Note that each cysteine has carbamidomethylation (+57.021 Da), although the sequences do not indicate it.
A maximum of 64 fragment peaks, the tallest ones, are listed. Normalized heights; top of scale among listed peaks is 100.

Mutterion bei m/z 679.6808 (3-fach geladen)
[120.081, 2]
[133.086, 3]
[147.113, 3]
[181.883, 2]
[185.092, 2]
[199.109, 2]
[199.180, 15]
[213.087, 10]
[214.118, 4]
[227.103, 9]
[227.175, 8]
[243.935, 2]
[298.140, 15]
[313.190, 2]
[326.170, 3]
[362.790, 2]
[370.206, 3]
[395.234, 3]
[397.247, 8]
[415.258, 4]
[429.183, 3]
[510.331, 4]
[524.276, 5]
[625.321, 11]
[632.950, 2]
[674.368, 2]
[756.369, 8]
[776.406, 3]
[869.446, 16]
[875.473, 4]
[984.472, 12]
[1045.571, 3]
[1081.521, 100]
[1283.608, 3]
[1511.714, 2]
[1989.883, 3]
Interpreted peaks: 147.11 [y(1)+ +K], 395.23 [y(3)+ +FT], 524.28 [y(4)+ +E], 625.32 [y(5)+ +T], 756.37 [y(6)+ +M], 869.45 [y(7)+ +L], 984.47 [y(8)+ +D], 1081.52 [y(9)+ +P], 1283.61 [y(11)+ +AM], 227.18 [b(2)+ +LI], 415.26 [b(4)+ +ST], 397.25 [b(4)-H2O+], 510.33 [b(5)-H2O+], 199.18 [a(2)+], 185.09 [int. PD-CO], 199.11 [int. PE-CO], 213.09 [int. PD], 227.10 [int. PE], 298.14 [int. PEA], 326.17 [int. PDL], 429.18 [int. PEAM], 120.08 [immonium F]
Best match: LISTLPEAMPDLMTEFTK - 99%
Chemical formula: C91H149N19O29S2; Share of listed intensity explained: 87%; Bond coverage: 11 of 17; Protein match: Dynactin subunit 5 (LOC113498955, A0A7E5W357); Protein positions: 153-170; Observed mass: 2036.021 Da; Order not shown by the fragments: S3-T4, L5-E7, A8-M9, F16-T17

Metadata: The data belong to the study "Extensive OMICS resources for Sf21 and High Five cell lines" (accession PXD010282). The study covers Spodoptera frugiperda and Trichoplusia ni. Proteolysis was carried out with trypsin. These are deconvoluted peaks, so an ion of higher charge, the precursor included, can appear at its 1+ m/z.